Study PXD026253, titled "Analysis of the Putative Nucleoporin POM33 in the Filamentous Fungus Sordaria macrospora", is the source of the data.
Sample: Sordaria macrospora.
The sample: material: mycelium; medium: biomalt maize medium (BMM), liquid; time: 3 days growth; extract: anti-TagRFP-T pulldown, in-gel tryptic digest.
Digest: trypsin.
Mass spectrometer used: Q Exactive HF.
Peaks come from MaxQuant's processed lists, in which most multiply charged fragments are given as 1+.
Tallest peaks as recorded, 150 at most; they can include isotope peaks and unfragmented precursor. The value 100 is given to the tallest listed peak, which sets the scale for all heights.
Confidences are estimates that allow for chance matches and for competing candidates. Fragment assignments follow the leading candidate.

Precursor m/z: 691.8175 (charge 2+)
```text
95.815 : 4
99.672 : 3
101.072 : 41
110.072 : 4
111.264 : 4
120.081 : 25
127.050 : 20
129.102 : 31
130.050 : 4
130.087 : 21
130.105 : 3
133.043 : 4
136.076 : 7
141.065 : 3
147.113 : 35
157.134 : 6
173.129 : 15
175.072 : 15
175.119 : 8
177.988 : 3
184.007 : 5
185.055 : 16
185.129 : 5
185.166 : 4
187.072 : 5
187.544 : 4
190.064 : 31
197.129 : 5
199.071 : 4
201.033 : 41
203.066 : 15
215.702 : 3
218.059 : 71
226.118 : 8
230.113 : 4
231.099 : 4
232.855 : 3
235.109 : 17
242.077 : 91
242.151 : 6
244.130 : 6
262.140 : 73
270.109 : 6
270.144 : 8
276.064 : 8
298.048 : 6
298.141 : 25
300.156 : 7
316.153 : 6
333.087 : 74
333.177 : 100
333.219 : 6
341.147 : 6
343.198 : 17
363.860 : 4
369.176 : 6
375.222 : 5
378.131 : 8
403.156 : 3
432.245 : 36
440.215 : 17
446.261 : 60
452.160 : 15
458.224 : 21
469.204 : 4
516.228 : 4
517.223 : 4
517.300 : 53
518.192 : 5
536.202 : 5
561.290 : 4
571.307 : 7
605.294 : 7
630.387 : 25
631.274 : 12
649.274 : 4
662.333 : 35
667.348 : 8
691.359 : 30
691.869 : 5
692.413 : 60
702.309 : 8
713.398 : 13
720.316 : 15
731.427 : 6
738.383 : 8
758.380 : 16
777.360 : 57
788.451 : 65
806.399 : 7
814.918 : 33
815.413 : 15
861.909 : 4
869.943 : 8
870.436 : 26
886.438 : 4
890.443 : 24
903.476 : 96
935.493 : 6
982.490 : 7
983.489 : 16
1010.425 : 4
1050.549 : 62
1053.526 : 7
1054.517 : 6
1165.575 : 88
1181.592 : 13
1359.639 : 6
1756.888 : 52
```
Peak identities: 120.081 is imm F, 129.102 is y1-H2O, 130.087 is y1-NH3, 130.105 is y1-H2O M+1, 133.043 is imm C(cam), 147.113 is y1, 157.134 is int. LA-CO, 185.129 is int. LA, 187.072 is int. AD, 190.064 is a2, 218.059 is b2, 244.130 is y2-H2O, 262.140 is y2, 276.064 is int. C(cam)D, 300.156 is int. IAD, 316.153 is y3-NH3, 333.087 is b3, 333.177 is y3, 343.198 is int. GTLA, 378.131 is int. DFD, 446.261 is y4, 517.300 is y5, 630.387 is y6, 731.427 is y7, 788.451 is y8, 903.476 is y9, 1050.549 is y10, 1165.575 is y11
Call: GC(cam)DFDGTLAIADK
ID confidence: 99%
Modifications: carbamidomethylation on C2
Molecular formula: C58H91N15O22S
Calculated monoisotopic mass: 1381.6184 Da
Precursor error: +1.5 ppm
Intensity explained: 48%
Bonds covered: 11 of 12
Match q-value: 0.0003
From protein: Uncharacterized protein (SMACR_06658, A0A8S8ZRD2)
Species: Sordaria macrospora
Precursor neutral mass: 1381.620 Da